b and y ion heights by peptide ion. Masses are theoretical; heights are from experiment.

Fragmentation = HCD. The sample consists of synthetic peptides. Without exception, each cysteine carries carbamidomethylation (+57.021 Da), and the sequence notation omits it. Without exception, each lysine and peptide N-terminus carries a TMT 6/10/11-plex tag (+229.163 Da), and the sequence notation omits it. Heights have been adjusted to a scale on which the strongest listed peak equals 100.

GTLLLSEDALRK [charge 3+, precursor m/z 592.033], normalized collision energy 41
-----
266.692|2 <y2++>
287.192|9 <b1>
323.234|3 <y3++>
358.753|100 <y4++>
376.276|46 <y1>
388.239|21 <b2>
416.266|25 <y5++>
480.787|3 <y6++>
501.323|43 <b3>
524.303|5 <y7++>
532.377|1 <y2>
580.845|6 <y8++>
614.407|56 <b4>
637.388|6 <y9++>
693.930|6 <y10++>
699.911|4 <b11++>
716.498|7 <y4>
727.492|20 <b5>
744.453|3 <y11++>
814.524|10 <b6>
831.525|2 <y5>
943.566|5 <b7>
960.568|2 <y6>
1047.600|8 <y7>
1058.593|13 <b8>
1129.630|2 <b9>
1160.684|6 <y8>
1242.714|1 <b10>
1273.768|2 <y9>
-----

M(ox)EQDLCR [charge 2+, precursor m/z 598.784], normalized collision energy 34
-----
175.119|31 <y1>
335.150|4 <y2>
377.206|5 <b1>
448.234|100 <y3>
506.248|6 <b2>
563.261|4 <y4>
634.307|2 <b3>
691.319|10 <y5>
749.334|28 <b4>
820.362|9 <y6>
862.418|9 <b5>
1022.448|4 <b6>
-----

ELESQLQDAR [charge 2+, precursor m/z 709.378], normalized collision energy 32
-----
175.119|13 <y1>
246.156|100 <y2>
359.213|18 <b1>
361.183|2 <y3>
472.297|8 <b2>
489.242|2 <y4>
601.339|18 <b3>
602.326|6 <y5>
688.371|9 <b4>
730.384|2 <y6>
816.430|19 <b5>
817.416|18 <y7>
929.514|11 <b6>
946.459|6 <y8>
1057.573|6 <b7>
1059.543|12 <y9>
1172.600|49 <b8>
1243.637|5 <b9>
-----

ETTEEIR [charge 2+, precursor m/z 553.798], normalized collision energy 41
-----
175.119|87 <y1>
288.203|100 <y2>
359.213|24 <b1>
417.246|13 <y3>
460.260|14 <b2>
546.288|4 <y4>
561.308|20 <b3>
647.336|7 <y5>
690.351|56 <b4>
748.384|21 <y6>
819.393|69 <b5>
-----

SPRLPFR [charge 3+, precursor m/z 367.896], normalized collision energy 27
-----
175.119|60 <y1>
210.124|29 <y3++>
266.666|3 <y4++>
285.682|82 <b3++>
317.202|46 <b1>
322.187|17 <y2>
342.224|35 <b4++>
390.750|10 <b5++>
393.243|18 <y6++>
419.240|100 <y3>
464.284|44 <b6++>
532.324|28 <y4>
-----

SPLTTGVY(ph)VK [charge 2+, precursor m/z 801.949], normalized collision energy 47
-----
317.202|100 <b1>
376.276|84 <y1>
414.255|7 <b2>
475.344|32 <y2>
527.339|29 <b3>
628.387|14 <b4>
718.374|13 <y3>
729.434|6 <b5>
786.456|16 <b6>
817.442|3 <y4>
874.464|6 <y5>
885.524|6 <b7>
975.511|3 <y6>
1076.559|1 <y7>
-----

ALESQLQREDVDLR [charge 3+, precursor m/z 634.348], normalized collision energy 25
-----
175.119|2 <y1>
288.203|50 <y2>
502.298|2 <y4>
543.334|2 <b3>
679.855|2 <y11++>
700.373|7 <b10++>
758.425|1 <b5>
807.420|100 <b12++>
863.962|2 <b13++>
-----

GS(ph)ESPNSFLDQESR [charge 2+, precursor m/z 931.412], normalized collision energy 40
-----
175.119|42 <y1>
262.151|67 <y2>
287.192|32 <b1>
391.194|7 <y3>
454.190|4 <b2>
519.252|100 <y4>
583.233|1 <b3>
634.279|12 <y5>
670.265|5 <b4>
747.363|4 <y6>
894.432|4 <y7>
981.464|6 <y8>
1095.506|3 <y9>
1192.559|14 <y10>
1279.591|6 <y11>
1408.634|2 <y12>
-----

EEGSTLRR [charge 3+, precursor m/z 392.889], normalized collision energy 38
-----
175.119|100 <y1>
331.220|20 <y2>
345.206|28 <y6++>
359.213|43 <b1>
409.728|17 <y7++>
488.255|28 <b2>
545.277|33 <b3>
632.309|13 <b4>
733.357|10 <b5>
-----

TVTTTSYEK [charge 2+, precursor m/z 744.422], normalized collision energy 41
-----
331.218|100 <b1>
376.276|83 <y1>
430.286|60 <b2>
505.318|47 <y2>
531.334|19 <b3>
668.382|39 <y3>
733.429|13 <b5>
755.414|53 <y4>
820.461|16 <b6>
856.461|21 <y5>
957.509|21 <y6>
1058.557|43 <y7>
1112.567|14 <b8>
-----

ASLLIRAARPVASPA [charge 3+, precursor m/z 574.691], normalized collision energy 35
-----
187.108|100 <y2>
274.140|14 <y3>
301.207|5 <b1>
388.239|5 <b2>
442.300|18 <b6++>
501.323|18 <b3>
513.337|9 <b8++>
591.388|5 <b9++>
614.407|23 <b4>
711.433|9 <y14++>
727.492|5 <b5>
768.436|9 <y8>
839.473|14 <y9>
-----

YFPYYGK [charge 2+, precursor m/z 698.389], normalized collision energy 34
-----
376.276|12 <y1>
393.234|91 <b1>
428.742|4 <y5++>
433.297|31 <y2>
502.276|5 <y6++>
540.302|74 <b2>
596.361|28 <y3>
637.355|3 <b3>
759.424|12 <y4>
800.418|10 <b4>
856.477|100 <y5>
963.481|6 <b5>
1003.545|32 <y6>
1020.503|3 <b6>
-----

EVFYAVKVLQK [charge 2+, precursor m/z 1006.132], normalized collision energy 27
-----
359.213|38 <b1>
376.276|100 <y1>
458.281|57 <b2>
504.334|85 <y2>
537.376|20 <y5++>
605.350|64 <b3>
617.418|59 <y3>
622.429|26 <y7++>
648.392|22 <b7++>
697.926|29 <b8++>
703.960|18 <y8++>
716.487|48 <y4>
754.468|27 <b9++>
768.413|68 <b4>
777.495|23 <y9++>
818.497|63 <b10++>
827.029|92 <y10++>
839.450|42 <b5>
938.518|52 <b6>
1073.745|62 <y5>
1243.850|38 <y7>
1295.776|26 <b7>
1394.845|29 <b8>
1507.929|30 <b9>
1553.982|25 <y9>
1635.987|23 <b10>
-----